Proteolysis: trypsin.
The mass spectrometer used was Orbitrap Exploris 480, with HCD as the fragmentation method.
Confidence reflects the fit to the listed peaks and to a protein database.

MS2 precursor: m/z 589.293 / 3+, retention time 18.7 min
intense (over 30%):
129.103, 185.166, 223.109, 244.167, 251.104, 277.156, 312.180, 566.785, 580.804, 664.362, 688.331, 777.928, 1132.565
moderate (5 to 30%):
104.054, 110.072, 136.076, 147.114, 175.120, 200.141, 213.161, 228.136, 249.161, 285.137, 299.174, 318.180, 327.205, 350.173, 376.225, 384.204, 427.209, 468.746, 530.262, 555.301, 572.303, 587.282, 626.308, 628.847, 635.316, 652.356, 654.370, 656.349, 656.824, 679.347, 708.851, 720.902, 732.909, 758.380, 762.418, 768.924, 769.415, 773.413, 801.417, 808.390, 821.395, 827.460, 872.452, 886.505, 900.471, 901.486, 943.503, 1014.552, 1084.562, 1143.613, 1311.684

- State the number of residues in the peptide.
  The peptide is 14 residues long.

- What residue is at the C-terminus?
  It is arginine (R).

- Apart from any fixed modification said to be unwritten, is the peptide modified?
  No reportable modification.

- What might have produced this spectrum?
  SYVFHPYSMVKDHR [confident]

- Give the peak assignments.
  104.054 M immonium; 110.072 H immonium; 136.076 Y immonium; 175.120 y(1); 223.109 a(2); 251.104 b(2); 312.180 y(2); 350.173 b(3); 384.204 y(6)-H2O++; 427.209 y(3); 555.301 y(4); 566.785 y(9)++; 626.308 y(10)-H2O++; 635.316 y(10)++; 654.370 y(5); 708.851 y(11)++; 758.380 y(12)++; 872.452 y(7); 1132.565 y(9)

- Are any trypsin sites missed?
  1, located after K11.

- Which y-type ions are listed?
  y1, y2, y3, y4, y5, y7, y9, y10, y11 and y12.

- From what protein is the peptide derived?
  Peptide chain release factor 2 (prfB, A0A8S0Y1N3), residues 289 to 302.

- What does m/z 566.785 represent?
  Assignment for m/z 566.785: y(9)++, i.e. the last 9 residues (PYSMVKDHR), charge 2+.